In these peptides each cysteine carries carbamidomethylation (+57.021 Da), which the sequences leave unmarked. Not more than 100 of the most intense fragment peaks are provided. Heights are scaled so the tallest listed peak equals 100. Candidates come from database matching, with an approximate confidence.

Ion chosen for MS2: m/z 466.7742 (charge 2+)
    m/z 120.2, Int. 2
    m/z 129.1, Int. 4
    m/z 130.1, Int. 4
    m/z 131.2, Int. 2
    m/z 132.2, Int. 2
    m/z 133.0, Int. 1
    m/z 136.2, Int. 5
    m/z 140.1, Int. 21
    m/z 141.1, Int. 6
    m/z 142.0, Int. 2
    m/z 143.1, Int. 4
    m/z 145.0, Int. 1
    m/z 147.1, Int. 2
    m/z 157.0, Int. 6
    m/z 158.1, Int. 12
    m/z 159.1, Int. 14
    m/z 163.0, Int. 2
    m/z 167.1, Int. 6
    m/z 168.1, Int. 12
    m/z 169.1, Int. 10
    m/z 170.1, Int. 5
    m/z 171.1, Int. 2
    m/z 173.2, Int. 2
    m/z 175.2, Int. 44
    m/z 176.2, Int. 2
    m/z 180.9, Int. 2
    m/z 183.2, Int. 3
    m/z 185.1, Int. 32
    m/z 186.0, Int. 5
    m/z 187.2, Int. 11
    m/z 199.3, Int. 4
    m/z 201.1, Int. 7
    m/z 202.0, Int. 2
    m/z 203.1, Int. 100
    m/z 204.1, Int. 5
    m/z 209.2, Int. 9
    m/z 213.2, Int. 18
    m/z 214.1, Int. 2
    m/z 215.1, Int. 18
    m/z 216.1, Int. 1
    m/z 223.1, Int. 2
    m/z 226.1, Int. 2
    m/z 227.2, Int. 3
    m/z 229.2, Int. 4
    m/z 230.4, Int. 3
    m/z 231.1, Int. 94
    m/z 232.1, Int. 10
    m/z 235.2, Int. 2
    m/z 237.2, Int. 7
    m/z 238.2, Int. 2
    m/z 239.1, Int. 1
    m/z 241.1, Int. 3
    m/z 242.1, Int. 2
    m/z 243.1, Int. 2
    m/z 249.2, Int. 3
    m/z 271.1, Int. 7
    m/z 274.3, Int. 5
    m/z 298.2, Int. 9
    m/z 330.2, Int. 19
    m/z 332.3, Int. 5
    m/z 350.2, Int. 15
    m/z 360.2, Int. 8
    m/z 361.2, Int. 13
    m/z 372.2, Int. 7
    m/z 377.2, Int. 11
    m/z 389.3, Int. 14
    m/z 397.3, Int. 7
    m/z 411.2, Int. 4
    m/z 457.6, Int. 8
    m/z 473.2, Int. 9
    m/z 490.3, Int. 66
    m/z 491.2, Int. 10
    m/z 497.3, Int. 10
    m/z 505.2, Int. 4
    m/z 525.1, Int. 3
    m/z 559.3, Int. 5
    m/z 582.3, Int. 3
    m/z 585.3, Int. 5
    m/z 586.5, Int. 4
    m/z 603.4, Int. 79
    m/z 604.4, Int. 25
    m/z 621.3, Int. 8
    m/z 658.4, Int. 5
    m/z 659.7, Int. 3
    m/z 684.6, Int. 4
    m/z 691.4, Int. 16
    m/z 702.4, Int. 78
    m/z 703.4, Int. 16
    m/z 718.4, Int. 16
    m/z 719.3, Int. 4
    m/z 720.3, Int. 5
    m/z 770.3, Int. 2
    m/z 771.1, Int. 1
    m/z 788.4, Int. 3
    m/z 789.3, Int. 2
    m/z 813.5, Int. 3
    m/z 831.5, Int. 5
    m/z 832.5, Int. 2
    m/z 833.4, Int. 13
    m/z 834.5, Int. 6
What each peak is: {"175.2": "y1 +R", "389.3": "y3 +TL", "490.3": "y4 +T", "603.4": "y5 +L", "702.4": "y6 +V", "831.5": "y7 +E", "231.1": "b2 +TE", "330.2": "b3 +V", "158.1": "y1-NH3", "372.2": "y3-NH3", "813.5": "y7-H2O", "213.2": "b2-H2O", "203.1": "a2", "491.2": "y4 M+1", "604.4": "y5 M+1", "703.4": "y6 M+1", "832.5": "y7 M+1"}
Peptide candidates:
#1 TEVLTTLR | secure, 99%
Modifications: none
Calculated monoisotopic mass: 931.5338 Da
Mass error: +0.0 ppm
Explained intensity: 55%
Backbone bonds with an ion: 6 of 7
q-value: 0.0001
Organism: Mycolicibacterium smegmatis
Neutral mass: 931.534 Da
Order not shown by the fragments: T6-L7

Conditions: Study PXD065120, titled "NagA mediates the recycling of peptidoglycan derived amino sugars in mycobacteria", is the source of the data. Sample: Mycolicibacterium smegmatis. Recorded for this sample: material: whole cells; medium: Middlebrook 7H9; time: mid-exponential phase (OD600 0.8); genotype: nagA deletion mutant. For digestion, trypsin was used. The experiment used Orbitrap Fusion as its mass spectrometer. Fragment m/z values are accurate only to about 0.5.